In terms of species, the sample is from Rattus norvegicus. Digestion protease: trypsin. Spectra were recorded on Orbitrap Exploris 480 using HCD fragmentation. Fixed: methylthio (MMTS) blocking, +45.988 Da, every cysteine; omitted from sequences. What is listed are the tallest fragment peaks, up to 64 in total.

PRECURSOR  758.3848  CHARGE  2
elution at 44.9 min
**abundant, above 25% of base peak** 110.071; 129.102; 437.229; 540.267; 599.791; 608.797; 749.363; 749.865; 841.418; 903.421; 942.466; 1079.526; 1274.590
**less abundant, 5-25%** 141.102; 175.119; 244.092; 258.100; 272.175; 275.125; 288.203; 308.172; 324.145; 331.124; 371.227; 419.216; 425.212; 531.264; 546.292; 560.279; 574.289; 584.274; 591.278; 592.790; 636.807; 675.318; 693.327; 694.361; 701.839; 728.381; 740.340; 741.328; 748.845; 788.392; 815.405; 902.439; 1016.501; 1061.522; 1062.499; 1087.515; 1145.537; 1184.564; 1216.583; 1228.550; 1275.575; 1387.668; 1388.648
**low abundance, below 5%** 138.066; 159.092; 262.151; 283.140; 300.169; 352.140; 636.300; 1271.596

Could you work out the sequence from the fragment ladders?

The precursor has m/z 758.3848 and charge 2+, which gives a neutral mass of 1514.755 Da.

y-ion series, C-terminus onward, starting at 19.018 (water plus a proton):
y1 175.119: +156.101 = R
y? 560.279: +385.160 = an unread stretch
y? 675.318: +115.039 = D
y? 788.392: +113.074 = L/I
y? 903.421: +115.029 = D
y? 1016.501: +113.080 = L/I
y? 1145.537: +129.036 = E
y? 1274.590: +129.053 = E
y? 1387.668: +113.078 = L/I
Interval from the last y ion to the full peptide (MH+): 128.09 = K

b ions, from the N-terminus, starting at a proton (1.007):
b? 371.227: +370.220 = an unread stretch
b? 728.381: +357.154 = an unread stretch

Reading, N- to C-terminus: KLEELDLD{385.160}R (unresolved stretches are given as masses). L stands for leucine or isoleucine, which have the same mass.

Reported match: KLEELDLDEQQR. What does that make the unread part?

385.160 Da is EQQ, whose residues add up to 385.160.
The whole peptide comes to 1514.758 Da, against 1514.755 measured.

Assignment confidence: 99%
Assignments:
mz,ion
175.119,y1
560.279,y4
675.318,y5
788.392,y6
903.421,y7
1016.501,y8
1145.537,y9
1274.590,y10
1387.668,y11
371.227,b3
728.381,b6
749.865,precursor-NH3++